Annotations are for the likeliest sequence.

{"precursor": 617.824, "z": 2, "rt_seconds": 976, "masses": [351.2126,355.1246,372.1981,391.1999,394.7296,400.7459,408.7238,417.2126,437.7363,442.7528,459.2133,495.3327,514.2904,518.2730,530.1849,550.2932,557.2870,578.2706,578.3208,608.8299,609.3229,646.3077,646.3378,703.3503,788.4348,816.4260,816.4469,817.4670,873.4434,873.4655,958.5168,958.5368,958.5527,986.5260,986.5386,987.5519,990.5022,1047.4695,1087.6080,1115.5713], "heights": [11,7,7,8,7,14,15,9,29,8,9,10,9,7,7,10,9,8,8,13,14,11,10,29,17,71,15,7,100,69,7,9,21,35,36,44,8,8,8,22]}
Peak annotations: {"b4": 518.2730, "b5 +Q": 646.3378, "b6 +G": 703.3503, "b7 +L": 816.4260, "b7(2+)": 408.7238, "b8 +G": 873.4655, "b9 +L": 986.5386, "b10 +E": 1115.5713, "y5-H2O": 514.2904, "a9": 958.5527, "precursor-H2O(2+)": 608.8299, "precursor-NH3(2+)": 609.3229}
Call: RPYTQGLGLET - 0.99
Molecular formula: C54H87N15O18 | Cleavages seen: 7 of 10 | Precursor neutral mass: 1233.633 Da

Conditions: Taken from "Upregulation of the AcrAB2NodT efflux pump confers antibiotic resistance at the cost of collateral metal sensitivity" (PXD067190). Derived from Caulobacter vibrioides. The sample: material: whole cells (total protein fraction). Digestion of the proteins employed trypsin. MS/MS acquired on timsTOF Pro.